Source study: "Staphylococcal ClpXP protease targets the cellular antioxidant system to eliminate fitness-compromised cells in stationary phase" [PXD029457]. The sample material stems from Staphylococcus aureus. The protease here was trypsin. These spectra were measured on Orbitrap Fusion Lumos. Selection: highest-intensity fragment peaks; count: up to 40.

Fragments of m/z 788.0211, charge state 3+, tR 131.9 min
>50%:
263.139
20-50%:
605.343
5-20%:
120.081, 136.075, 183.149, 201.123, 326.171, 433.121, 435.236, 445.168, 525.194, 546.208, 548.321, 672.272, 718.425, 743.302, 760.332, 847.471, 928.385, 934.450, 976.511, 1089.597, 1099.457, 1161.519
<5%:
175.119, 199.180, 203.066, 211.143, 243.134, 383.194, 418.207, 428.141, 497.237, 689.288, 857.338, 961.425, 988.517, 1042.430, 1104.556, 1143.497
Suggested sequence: QSDNPFANANGPIDISDDDLPF (about even)
Precursor neutral mass: 2361.041 Da
Ion assignments:
ion	m/z
y2	263.139
int(SDDD)	433.121
b9-NH3	928.385
b7	760.332
int(IS)	201.123
Imm-F	120.081
int(PI-CO)	183.149
b11-NH3	1099.457
b6-NH3	672.272
b4	445.168
int(PID)	326.171
b7-NH3	743.302
b5-NH3	525.194
b10-NH3	1042.430
b6	689.288
int(PI)	211.143
b4-NH3	428.141
b8-NH3	857.338
int(SD)	203.066
int(GPID)	383.194